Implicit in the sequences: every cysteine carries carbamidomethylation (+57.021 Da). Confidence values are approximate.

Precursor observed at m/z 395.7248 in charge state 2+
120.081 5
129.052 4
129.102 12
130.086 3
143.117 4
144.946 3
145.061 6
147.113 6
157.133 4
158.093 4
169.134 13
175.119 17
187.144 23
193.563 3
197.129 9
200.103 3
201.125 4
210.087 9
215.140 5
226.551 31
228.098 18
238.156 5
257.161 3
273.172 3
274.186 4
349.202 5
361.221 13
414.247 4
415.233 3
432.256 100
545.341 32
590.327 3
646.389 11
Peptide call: GSTIASVR
Confidence: near certain
PTMs: none
Elemental formula: C32H59N11O12
Monoisotopic mass: 789.4345 Da
Explained intensity: 69%
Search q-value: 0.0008
Precursor neutral mass: 789.435 Da
Fragment assignments:
mz,ion
145.061,b2
158.093,y1-NH3
175.119,y1
187.144,TI-CO internal
197.129,TI-H2O internal
215.140,TI internal
228.098,b3-H2O
257.161,y2-NH3
273.172,y5++
274.186,y2
361.221,y3
414.247,y4-H2O
415.233,y4-NH3
432.256,y4
545.341,y5
646.389,y6

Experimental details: Recorded for this sample: material: tomb wall material. The enzyme used for digestion was trypsin. The fragmentation method was HCD, and the measurements were made on Orbitrap Exploris 480.